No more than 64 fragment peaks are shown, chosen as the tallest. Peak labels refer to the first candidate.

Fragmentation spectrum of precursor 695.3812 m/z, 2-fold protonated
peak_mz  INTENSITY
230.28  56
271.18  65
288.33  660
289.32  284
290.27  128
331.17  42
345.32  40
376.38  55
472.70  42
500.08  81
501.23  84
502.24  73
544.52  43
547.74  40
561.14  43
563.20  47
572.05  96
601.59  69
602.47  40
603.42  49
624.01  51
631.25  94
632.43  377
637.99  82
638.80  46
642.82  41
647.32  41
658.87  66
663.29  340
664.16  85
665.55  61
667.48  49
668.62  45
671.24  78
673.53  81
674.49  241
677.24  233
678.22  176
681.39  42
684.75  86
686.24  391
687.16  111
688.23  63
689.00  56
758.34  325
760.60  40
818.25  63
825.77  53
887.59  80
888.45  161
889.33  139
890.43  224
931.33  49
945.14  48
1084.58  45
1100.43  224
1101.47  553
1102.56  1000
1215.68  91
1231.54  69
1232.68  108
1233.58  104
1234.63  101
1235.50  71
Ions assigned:
271.18	y2-NH3
288.33	y2
331.17	b1
544.52	a3
632.43	y6
686.24	precursor-H2O 2+
758.34	b5
888.45	a7
1084.58	b9-H2O
1102.56	b9
1215.68	b10
Ranked matches:
1) [TMT6plex]-TQLADASGELR (99%)
Modified residues: a TMT 6/10/11-plex tag on the N-terminus
Precursor mass error: +1.2 ppm
Share of listed intensity explained: 38%
Backbone bonds with an ion: 4 of 10
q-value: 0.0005
Protein: FkbM family methyltransferase (PAPYR_2635, A0ABQ8UPR8)
Location: 280-290
Organism: Paratrimastix pyriformis
Residues whose order the peaks leave open: Q2-D5, A6-E9

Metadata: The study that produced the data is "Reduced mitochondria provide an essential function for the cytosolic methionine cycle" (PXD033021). Species: Paratrimastix pyriformis. The sample: material: cells; tmt channels: differential centrifugation subcellular fractions (LOPIT). The proteins were cleaved with trypsin. Instrument: Orbitrap Fusion, CID. Fragment masses are of low resolution, good to about 0.5 m/z.